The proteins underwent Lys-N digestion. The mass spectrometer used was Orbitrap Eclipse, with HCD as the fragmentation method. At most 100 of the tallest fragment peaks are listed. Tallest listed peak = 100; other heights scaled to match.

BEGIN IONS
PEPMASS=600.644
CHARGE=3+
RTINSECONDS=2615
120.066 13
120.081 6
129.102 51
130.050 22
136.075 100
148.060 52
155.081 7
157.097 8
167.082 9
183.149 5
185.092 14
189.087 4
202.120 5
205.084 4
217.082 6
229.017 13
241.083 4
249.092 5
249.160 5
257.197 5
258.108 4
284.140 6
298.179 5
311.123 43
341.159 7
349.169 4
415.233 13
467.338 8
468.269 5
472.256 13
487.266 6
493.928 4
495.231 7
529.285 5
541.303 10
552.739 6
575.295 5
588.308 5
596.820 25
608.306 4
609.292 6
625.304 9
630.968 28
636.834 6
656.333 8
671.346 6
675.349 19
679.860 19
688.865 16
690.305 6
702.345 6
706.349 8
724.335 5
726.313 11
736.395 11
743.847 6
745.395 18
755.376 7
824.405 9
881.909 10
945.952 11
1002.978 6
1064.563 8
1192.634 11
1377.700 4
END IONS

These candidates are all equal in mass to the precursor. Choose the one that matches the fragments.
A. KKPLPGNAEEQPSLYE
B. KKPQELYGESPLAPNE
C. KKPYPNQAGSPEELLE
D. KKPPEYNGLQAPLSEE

Select A (KKPLPGNAEEQPSLYE). The b and y ions that match come to 11 for A, 3 for B, 3 for C and 3 for D.

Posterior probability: 0.99
Annotation: 129.102 b2(2+), 130.050 y1-H2O, 136.075 imm. Y, 148.060 y1, 155.081 int. PG, 157.097 int. PS-CO, 167.082 int. PS-H2O, 185.092 int. PS, 257.197 b2, 258.108 int. EQ, 311.123 y2, 467.338 b4, 468.269 b9(2+), 588.308 b11-NH3(2+), 596.820 b11(2+), 636.834 b12-NH3(2+), 679.860 b13-H2O(2+), 688.865 b13(2+), 736.395 b14-H2O(2+), 745.395 b14(2+), 1064.563 b10, 1192.634 b11